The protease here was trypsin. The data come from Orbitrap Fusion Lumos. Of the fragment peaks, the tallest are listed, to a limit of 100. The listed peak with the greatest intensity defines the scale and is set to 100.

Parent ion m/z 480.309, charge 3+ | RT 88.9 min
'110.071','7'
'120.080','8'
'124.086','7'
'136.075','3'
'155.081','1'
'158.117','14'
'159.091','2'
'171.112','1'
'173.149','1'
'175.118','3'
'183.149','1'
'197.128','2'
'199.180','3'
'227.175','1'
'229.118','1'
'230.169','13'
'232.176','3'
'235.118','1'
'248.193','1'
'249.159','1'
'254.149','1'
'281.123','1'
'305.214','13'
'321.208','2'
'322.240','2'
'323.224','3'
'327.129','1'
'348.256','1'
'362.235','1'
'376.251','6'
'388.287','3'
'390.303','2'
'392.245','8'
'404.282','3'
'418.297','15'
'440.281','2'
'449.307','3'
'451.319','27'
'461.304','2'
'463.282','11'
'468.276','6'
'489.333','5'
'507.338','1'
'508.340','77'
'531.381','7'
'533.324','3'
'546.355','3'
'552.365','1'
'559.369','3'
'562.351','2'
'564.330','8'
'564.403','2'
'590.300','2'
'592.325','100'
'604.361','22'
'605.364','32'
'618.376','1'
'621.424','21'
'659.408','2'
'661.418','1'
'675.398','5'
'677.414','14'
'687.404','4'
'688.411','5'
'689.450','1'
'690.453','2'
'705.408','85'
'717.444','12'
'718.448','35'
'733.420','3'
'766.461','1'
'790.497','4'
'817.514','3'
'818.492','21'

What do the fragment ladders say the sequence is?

Precursor: m/z 480.309; charge: 3+; neutral mass: 1437.905 Da.

Reading the y ions from the C-terminus, with water plus a proton (19.018) as the start:
y1 451.319: +432.301 = K(+304.21)
y2 508.340: +57.021 = G
y3 621.424: +113.084 = L/I
Gap from the last y ion to MH+: 817.49 = residues left unassigned

The b series is read from the N-terminus and starts from a proton (1.007):
b1 392.245: +391.238 = S with the terminal +304.21
b2 463.282: +71.037 = A
b3 592.325: +129.043 = E
b4 705.408: +113.083 = L/I
b5 818.492: +113.084 = L/I
MH+ less water exceeds the last b ion by 602.41, corresponding to residues left unassigned

The matched peptide reads [+304.2071]-SAELLLGK[+304.2071] and has a calculated mass of 1437.905 Da. The ladders do not distinguish L from I.

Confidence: 99%
Fragment ions: y1 at 451.32; y2 at 508.34; y3 at 621.42; b1 at 392.25; b2 at 463.28; b3 at 592.33; b4 at 705.41; b5 at 818.49; b4-H2O at 687.40; a3 at 564.33; a4 at 677.41; a5 at 790.50; int. LG at 171.11; int. LL-CO at 199.18; int. LL at 227.18; tag ion at 305.21